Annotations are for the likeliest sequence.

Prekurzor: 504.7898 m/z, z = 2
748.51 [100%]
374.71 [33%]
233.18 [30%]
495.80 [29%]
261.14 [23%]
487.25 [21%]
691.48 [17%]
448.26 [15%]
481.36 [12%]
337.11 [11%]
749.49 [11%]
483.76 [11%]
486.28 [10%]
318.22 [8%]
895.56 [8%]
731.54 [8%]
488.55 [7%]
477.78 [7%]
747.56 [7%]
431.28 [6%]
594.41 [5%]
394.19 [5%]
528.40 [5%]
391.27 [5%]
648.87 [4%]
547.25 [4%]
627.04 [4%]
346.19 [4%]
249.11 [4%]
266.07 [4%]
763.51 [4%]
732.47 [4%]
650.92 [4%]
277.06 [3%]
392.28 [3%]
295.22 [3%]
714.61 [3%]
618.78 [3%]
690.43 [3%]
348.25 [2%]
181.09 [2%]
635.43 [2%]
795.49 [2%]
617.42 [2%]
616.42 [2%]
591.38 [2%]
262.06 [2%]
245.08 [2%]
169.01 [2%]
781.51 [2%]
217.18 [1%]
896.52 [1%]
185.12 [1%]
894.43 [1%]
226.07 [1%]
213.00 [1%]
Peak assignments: 181.09 -> y1; 295.22 -> y2; 481.36 -> y3; 594.41 -> y4; 691.48 -> y5; 748.51 -> y6; 374.71 -> y6++; 895.56 -> y7; 448.26 -> y7++; 261.14 -> b2; 318.22 -> b3; 528.40 -> b5; 714.61 -> b6; 731.54 -> y6-NH3; 233.18 -> a2; 495.80 -> parent-H2O++; 732.47 -> y6-NH3 isotope; 749.49 -> y6 isotope; 896.52 -> y7 isotope
Top candidate: IFGPIWNR(+6.02)
Confidence in the match: 99%
Explained intensity: 66% | Bond coverage: 7 of 7 | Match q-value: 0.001 | Protein's organism: Homo sapiens | Neutral mass: 1007.565 Da

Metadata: Organism of origin: Homo sapiens. Conditions of this sample: strain: Flp-In T-REx 293; material: cells; time: 3 h induction. The peptides result from digestion with trypsin. Instrument: LTQ Orbitrap Elite. MS2 resolution: low (0.5 m/z tolerance).